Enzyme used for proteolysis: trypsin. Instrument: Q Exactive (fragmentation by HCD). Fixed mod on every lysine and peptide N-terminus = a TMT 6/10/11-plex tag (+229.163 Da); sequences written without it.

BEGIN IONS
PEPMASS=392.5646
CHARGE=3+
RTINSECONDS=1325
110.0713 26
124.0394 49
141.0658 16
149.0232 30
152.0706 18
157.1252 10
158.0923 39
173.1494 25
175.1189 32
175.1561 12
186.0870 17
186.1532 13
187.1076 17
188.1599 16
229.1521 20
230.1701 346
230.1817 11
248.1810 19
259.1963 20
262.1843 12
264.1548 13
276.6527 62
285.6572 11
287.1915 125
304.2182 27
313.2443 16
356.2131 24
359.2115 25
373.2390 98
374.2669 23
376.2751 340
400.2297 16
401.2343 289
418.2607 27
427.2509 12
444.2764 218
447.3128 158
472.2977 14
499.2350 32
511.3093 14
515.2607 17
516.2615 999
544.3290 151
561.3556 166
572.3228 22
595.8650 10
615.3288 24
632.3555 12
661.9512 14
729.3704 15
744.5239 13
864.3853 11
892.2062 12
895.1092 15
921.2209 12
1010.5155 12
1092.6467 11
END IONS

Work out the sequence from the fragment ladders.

Precursor neutral mass is 1174.672 Da (m/z 392.5646, charge state 3+).

The y ions, taken from the C-terminus, build up from water plus a proton (19.018):
y1 376.2751: +357.2573 = K(+229.16)
y2 447.3128: +71.0377 = A
y3 561.3556: +114.0428 = N
What remains between the final y ion and the whole peptide (MH+)? 614.32 = a gap of unknown composition

Here is the b series, read from the N-terminus and starting from a proton (1.007):
b1 287.1915: +286.1842 = G with the terminal +229.16
b2 401.2343: +114.0428 = N
b3 516.2615: +115.0272 = D
b4 615.3288: +99.0673 = V
b5 729.3704: +114.0416 = N
The last b ion falls 428.30 short of MH+ minus water, which corresponds to maybe A + K(+229.16); order not shown

With a calculated mass of 1174.671 Da, GNDVNAK is the matched peptide.

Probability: 0.99
Fragment annotation: 376.2751 (y1 +K), 447.3128 (y2 +A), 561.3556 (y3 +N), 287.1915 (b1 +G), 401.2343 (b2 +N), 516.2615 (b3 +D), 615.3288 (b4 +V), 729.3704 (b5 +N), 544.3290 (y3-NH3), 499.2350 (b3-NH3), 259.1963 (a1), 373.2390 (a2), 158.0923 (int. NA-CO), 186.0870 (int. NA), 230.1701 (cleaved tag)